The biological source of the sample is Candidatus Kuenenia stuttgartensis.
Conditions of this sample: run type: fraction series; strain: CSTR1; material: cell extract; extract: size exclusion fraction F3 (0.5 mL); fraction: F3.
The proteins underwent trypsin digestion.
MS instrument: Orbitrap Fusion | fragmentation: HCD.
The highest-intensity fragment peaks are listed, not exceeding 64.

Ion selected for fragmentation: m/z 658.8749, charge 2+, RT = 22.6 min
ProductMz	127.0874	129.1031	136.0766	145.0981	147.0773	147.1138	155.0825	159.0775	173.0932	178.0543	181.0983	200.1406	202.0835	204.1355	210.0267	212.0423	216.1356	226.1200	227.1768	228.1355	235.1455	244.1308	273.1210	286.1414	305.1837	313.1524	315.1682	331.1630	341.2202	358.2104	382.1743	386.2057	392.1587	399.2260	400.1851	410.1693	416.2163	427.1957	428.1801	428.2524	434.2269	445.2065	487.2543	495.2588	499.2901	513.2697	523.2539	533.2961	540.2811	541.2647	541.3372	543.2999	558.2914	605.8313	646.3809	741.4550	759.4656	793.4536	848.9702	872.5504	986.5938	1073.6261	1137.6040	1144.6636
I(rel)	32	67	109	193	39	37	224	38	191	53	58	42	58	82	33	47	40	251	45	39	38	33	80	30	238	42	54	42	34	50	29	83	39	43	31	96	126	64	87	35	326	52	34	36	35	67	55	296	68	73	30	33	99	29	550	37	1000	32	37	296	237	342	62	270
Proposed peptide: ATASNIILVETGK
Assignment confidence: confident
PTMs: none
Elemental formula: C57H101N15O20
Calculated mass: 1315.7347 Da
Precursor error: +0.4 ppm
Bonds covered: 11 of 12
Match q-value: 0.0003
Source protein: S-layer protein (KsCSTR_09970, A0A6G7GLF5)
Protein positions: 272-284
Measured neutral mass: 1315.735 Da
Residues whose order the peaks leave open: A1-T2
Fragment annotation: 129.1031 [y1-18] | 145.0981 [a2] | 147.1138 [y1] | 155.0825 [b2-18] | 159.0775 [int(AS)] | 173.0932 [b2] | 200.1406 [int(NI-28)] | 202.0835 [int(SN)] | 204.1355 [y2] | 216.1356 [a3] | 226.1200 [b3-18] | 227.1768 [int(II)] | 228.1355 [int(NI)] | 244.1308 [b3] | 273.1210 [int(ASN)] | 305.1837 [y3] | 313.1524 [b4-18] | 315.1682 [int(SNI)] | 331.1630 [b4] | 341.2202 [int(NII)] | 386.2057 [int(ASNI)] | 416.2163 [y4-18] | 427.1957 [b5-18] | 428.1801 [b5-17] | 428.2524 [int(SNII)] | 434.2269 [y4] | 445.2065 [b5] | 533.2961 [y5] | 540.2811 [b6-18] | 541.2647 [b6-17] | 558.2914 [b6] | 646.3809 [y6] | 741.4550 [y7-18] | 759.4656 [y7] | 872.5504 [y8] | 986.5938 [y9] | 1073.6261 [y10] | 1144.6636 [y11]